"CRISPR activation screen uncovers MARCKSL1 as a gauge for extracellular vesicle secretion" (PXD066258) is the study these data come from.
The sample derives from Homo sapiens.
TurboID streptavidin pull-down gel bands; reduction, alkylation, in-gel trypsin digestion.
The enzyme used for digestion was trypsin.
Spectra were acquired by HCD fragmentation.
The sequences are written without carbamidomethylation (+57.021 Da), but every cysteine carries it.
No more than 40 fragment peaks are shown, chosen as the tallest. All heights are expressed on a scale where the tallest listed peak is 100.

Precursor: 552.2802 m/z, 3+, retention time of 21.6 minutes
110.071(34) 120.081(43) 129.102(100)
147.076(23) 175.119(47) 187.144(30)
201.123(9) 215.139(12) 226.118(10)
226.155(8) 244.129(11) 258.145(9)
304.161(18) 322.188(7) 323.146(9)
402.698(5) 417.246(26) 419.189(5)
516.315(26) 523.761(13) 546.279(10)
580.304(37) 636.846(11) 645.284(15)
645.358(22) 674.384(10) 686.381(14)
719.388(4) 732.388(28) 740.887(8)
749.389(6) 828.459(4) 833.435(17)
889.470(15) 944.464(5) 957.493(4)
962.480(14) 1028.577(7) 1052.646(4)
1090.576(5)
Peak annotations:
  120.081 immonium F
  147.076 a(2)
  175.119 y(1)
  244.129 int. DK
  258.145 int. KE
  304.161 y(2)
  402.698 b(7)-H2O++
  417.246 y(3)
  516.315 y(4)
  546.279 precursor-H2O+++
  645.358 y(5)
  732.388 y(6)
  740.887 y(12)++
  833.435 y(7)
  944.464 y(8)-H2O
  962.480 y(8)
  1090.576 y(9)
Matches:
1) SSDKFKETSEVLER (0.99)
Modifications: none; Chemical formula: C70H115N19O27; Mass error: -1.3 ppm